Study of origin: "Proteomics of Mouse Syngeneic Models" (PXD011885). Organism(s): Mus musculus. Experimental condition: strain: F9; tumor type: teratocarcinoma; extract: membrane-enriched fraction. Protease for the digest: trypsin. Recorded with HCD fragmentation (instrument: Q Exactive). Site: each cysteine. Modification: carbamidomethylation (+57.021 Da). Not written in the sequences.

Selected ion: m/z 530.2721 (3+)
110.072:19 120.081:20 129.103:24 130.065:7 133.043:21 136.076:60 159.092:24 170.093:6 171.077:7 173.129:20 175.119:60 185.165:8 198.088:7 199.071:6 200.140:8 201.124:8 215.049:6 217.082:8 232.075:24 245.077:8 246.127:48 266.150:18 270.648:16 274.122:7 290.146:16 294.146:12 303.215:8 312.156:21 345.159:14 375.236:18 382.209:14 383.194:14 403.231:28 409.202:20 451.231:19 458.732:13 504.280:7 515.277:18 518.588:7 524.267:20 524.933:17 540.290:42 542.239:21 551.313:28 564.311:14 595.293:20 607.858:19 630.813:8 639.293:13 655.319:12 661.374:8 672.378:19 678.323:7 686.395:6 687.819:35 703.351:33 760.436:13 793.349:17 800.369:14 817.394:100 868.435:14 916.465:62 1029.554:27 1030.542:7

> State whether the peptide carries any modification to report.
No modification to report.

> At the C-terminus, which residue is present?
R (arginine).

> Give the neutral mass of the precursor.
1587.794 Da, calculated as (m/z − 1.00728) × 3.

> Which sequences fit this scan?
QSLACIVNYHLDR
ID confidence: near certain, 99%
Could also be: none

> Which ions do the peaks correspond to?
175.119 → y1+
290.146 → y2+
403.231 → y3+
540.290 → y4+
270.648 → y4++
703.351 → y5+
817.394 → y6+
409.202 → y6++
916.465 → y7+
458.732 → y7++
1029.554 → y8+
515.277 → y8++
595.293 → y9++
630.813 → y10++
800.369 → y6-NH3+
198.088 → b2-H2O+
199.071 → b2-NH3+
312.156 → b3-NH3+
382.209 → b4-H2O+
383.194 → b4-NH3+
542.239 → b5-H2O+
655.319 → b6-H2O+
868.435 → b8-H2O+
524.267 → parent-H2O+++
173.129 → int SL-CO
201.124 → int SL
232.075 → int AC
246.127 → int CI-CO
274.122 → int CI
345.159 → int LAC
110.072 → immonium H
133.043 → immonium C(cam)
136.076 → immonium Y

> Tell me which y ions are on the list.
y1, y2, y3, y4, y5, y6, y7, y8, y9 and y10.

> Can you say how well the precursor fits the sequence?
Using the theoretical m/z of 530.2682, one obtains an error of +7.4 ppm.

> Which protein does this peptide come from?
Nectin-1 (Nectin1, Q9JKF6), residues 222 to 234.

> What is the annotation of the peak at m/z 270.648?
The identity of the m/z 270.648 peak is y4++: the last 4 residues (HLDR), charge 2+.